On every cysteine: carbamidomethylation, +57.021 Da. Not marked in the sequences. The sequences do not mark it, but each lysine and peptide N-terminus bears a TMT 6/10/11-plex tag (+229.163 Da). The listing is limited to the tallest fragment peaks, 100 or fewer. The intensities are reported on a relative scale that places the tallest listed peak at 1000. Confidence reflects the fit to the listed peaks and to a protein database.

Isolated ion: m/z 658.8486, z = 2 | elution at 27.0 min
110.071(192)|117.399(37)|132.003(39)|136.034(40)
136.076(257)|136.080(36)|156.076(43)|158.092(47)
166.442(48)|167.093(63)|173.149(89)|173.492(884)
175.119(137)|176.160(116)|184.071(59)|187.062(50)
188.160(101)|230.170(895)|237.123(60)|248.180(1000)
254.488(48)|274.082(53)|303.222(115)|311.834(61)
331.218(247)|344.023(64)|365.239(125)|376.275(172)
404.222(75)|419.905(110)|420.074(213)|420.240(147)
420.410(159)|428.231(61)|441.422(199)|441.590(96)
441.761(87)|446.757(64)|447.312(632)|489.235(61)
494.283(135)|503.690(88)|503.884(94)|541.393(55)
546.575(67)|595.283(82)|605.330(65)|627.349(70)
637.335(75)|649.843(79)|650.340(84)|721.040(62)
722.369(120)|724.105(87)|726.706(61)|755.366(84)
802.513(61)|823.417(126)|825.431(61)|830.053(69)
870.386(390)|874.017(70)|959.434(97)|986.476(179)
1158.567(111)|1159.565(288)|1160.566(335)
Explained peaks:
- 230.170: whole tag
- 447.312: y2
- 870.386: b5
- 136.076: imm. Y
- 331.218: b1
- 986.476: y6
- 376.275: y1
- 494.283: b2
- 823.417: y5
- 722.369: y4
- 303.222: a1
- 650.340: p-NH3++
- 755.366: b4
- 649.843: p-H2O++
Best candidate: TYTCDAK - 0.99
PTMs: only the fixed ones | Molecular formula: C51[13C]8H95N11[15N]2O18S | Monoisotopic mass: 1315.6848 Da | Cleavages seen: 6 of 6 | Observed mass: 1315.683 Da | Residues the ladder does not order: none

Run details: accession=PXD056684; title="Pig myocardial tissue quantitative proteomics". Sampled organism(s): Sus scrofa domesticus. Sample conditions: strain: Large White; material: myocardial tissue. The sample was digested using trypsin. Data were collected with HCD fragmentation on Orbitrap Fusion.